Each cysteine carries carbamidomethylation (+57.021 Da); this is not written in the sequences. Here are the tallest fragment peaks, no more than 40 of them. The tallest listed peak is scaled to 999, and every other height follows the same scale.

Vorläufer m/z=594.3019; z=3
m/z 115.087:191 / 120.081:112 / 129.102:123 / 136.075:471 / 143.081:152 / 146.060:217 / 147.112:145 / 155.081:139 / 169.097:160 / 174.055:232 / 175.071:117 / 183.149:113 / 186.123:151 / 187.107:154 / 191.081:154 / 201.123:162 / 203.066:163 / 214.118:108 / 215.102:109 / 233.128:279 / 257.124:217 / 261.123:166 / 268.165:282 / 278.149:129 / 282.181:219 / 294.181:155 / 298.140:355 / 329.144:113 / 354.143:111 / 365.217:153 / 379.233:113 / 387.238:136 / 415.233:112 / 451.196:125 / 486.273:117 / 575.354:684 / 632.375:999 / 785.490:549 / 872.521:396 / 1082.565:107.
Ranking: {"AANVDVEPYW(kyn)PGLFAK": 0.40, "something else": 0.60}
Fragment ions: y1 (147.112), y3 (365.217), y5^2+ (268.165), y6 (632.375), y9 (1082.565), b2 (143.081), b3 (257.124), y1-H2O (129.102), y2-NH3 (201.123), a2 (115.087), int(NVD) (329.144), int(PGLF) (415.233), int(PYW(kyn)) (451.196), int(PGLFA) (486.273), Imm-F (120.081), Imm-Y (136.075)

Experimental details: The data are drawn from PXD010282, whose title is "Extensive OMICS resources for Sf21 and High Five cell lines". The study's record names Spodoptera frugiperda and Trichoplusia ni. Sample details: strain: Sf21; material: cells; extract: tryptic peptides, high pH reversed-phase prefractionated; method: MaxQuant Andromeda peak list, HCD FTMS. Cleaved with trypsin. Fragment m/z values are singly charged equivalents where a charge could be assigned, and as recorded otherwise.